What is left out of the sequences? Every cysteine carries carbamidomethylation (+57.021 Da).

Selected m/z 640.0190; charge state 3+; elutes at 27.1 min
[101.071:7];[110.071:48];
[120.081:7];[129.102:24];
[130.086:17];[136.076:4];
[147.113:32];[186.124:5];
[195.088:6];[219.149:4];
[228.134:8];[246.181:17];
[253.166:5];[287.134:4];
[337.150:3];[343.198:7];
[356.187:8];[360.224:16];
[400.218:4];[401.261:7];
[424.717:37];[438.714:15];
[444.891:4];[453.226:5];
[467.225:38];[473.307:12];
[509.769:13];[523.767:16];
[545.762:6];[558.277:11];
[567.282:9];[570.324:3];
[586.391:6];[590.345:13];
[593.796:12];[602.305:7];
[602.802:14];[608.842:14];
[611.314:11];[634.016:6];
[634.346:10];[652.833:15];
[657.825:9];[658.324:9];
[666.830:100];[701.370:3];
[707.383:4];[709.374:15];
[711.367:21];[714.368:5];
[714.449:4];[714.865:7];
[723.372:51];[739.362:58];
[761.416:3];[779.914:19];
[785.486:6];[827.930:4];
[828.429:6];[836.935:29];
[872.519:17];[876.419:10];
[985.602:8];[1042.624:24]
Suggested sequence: LRNW[Dioxidation]HHGLSAQILNVK, probability 85% or something unlisted, probability 15%
Chemical formula: C85H136N28O23 | Share of listed intensity explained: 81% | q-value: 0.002 | Protein's organism: Homo sapiens | Order not shown by the fragments: L1-W4
Fragment ions: {"101.071": "Q immonium", "110.071": "H immonium", "129.102": "y1-H2O", "130.086": "y1-NH3", "147.113": "y1", "195.088": "int(HG)", "228.134": "int(LN)", "246.181": "y2", "253.166": "b2-NH3", "287.134": "int(SAQ)", "343.198": "y3-NH3", "360.224": "y3", "400.218": "int(LSAQ)", "438.714": "b6++", "467.225": "b7++", "473.307": "y4", "523.767": "b8++", "558.277": "b9-H2O++", "567.282": "b9++", "586.391": "y5", "590.345": "y11++", "593.796": "b10-H2O++", "602.305": "b4", "602.802": "b10++", "634.016": "prec-H2O+++", "634.346": "prec-NH3+++", "657.825": "b11-H2O++", "658.324": "b11-H2O++ 13C", "666.830": "b11++", "711.367": "a5", "714.368": "b12-H2O++", "714.449": "y6", "714.865": "b12-NH3++", "723.372": "b12++", "739.362": "b5", "779.914": "b13++", "785.486": "y7", "827.930": "b14-H2O++", "828.429": "b14-NH3++", "836.935": "b14++", "872.519": "y8", "876.419": "b6", "985.602": "y9", "1042.624": "y10"}

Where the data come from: organism=Homo sapiens. The sample: material: right atrium biopsy; clinical group: mitral valve regurgitation; fraction: 6. The digest was prepared with trypsin. Which instrument and fragmentation? Q Exactive and HCD.